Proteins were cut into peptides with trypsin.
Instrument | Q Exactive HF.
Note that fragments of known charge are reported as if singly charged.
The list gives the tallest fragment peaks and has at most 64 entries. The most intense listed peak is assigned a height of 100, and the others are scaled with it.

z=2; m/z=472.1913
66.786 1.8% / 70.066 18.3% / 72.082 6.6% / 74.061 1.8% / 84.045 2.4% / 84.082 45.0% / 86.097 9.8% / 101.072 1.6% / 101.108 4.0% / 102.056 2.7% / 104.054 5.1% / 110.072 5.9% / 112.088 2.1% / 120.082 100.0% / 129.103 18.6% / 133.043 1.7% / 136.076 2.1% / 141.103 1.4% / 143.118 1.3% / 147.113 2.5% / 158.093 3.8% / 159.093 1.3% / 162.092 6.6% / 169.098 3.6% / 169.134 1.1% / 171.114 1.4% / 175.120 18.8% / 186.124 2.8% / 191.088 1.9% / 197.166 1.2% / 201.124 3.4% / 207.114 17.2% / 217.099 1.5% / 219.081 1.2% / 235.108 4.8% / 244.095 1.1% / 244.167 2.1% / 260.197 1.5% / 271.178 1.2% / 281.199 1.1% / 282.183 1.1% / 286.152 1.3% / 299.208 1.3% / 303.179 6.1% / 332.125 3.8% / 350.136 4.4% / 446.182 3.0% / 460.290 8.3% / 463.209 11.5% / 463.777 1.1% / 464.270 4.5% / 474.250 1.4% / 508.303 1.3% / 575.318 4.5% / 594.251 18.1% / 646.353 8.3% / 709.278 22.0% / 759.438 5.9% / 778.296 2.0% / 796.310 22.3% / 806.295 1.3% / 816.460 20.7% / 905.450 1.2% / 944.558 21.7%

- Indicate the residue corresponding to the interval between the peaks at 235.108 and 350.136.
  Measured gap 115.028 versus residue mass 115.027: a match to aspartate (D).

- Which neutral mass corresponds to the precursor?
  The m/z less the proton mass (1.00728), all multiplied by 2, is 942.368 Da.

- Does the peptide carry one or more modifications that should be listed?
  Yes. Modification entry: carbamidomethylation on C5.

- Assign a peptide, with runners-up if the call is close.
  FSDMC[Carbamidomethyl]GAR
Match confidence: firm

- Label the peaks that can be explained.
  120.08 = imm F, 796.31 = y7+, 709.28 = y6+, 175.12 = y1+, 594.25 = y5+, 207.11 = a2+, 463.21 = y4+, 303.18 = y3+, 104.05 = imm M, 235.11 = b2+, 350.14 = b3+, 158.09 = y1-NH3+, 332.13 = b3-H2O+, 446.18 = y4-NH3+, 112.09 = imm R-NH3, 778.30 = y7-H2O+, 133.04 = imm C(cam), 217.10 = b2-H2O+, 286.15 = y3-NH3+